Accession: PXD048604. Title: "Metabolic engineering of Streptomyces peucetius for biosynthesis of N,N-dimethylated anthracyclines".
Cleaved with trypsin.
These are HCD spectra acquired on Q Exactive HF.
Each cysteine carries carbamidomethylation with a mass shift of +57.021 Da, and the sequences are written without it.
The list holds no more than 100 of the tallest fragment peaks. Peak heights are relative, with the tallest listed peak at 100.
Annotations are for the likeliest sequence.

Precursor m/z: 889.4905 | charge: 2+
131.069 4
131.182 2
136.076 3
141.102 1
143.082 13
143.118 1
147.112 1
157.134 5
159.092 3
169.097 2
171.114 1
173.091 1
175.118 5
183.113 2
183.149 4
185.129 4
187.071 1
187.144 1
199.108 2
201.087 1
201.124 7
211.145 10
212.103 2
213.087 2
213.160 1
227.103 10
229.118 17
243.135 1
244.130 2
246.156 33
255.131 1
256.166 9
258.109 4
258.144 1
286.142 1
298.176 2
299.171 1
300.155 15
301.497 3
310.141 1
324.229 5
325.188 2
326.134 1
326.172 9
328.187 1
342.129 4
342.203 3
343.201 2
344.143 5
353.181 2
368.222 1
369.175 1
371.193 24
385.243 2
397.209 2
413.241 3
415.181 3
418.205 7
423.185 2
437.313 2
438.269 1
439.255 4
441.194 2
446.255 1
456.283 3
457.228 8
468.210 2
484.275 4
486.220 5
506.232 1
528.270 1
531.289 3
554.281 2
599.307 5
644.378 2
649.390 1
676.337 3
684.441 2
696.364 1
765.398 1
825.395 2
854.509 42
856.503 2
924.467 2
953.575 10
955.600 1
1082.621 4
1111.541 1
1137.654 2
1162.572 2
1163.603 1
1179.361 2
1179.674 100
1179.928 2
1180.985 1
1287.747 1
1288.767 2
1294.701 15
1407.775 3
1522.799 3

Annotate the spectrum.
143.08 b2+, 143.12 internal IG-CO, 157.13 internal AL-CO, 171.11 internal IG, 175.12 y1+, 183.15 internal PL-CO, 185.13 internal AL, 187.07 internal DA, 199.11 internal PE-CO, 201.12 internal LD-CO, 211.15 internal PL, 213.09 internal DP, 227.10 internal PE, 229.12 internal LD, 246.16 y2+, 256.17 b3+, 286.14 internal IGD, 300.16 internal ALD, 324.23 internal PLL, 326.17 internal LDP, 342.13 internal DPE, 342.20 internal LDL, 344.14 internal DLD, 353.18 b4-H2O+, 371.19 b4+, 413.24 internal ALDL, 418.21 y4+, 437.31 internal PLLI, 439.26 internal EVPL, 456.28 a5+, 457.23 internal LDLD, 484.28 b5+, 531.29 y5+, 599.31 b6+, 644.38 y6+, 649.39 internal PEVPLL, 825.40 b8+, 854.51 y8+, 924.47 b9+, 953.58 y9+, 1082.62 y10+, 1179.67 y11+, 1294.70 y12+, 1407.78 y13+, 1522.80 y14+

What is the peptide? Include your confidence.
AALDLDPEVPLLIGDAR (firm, 99%)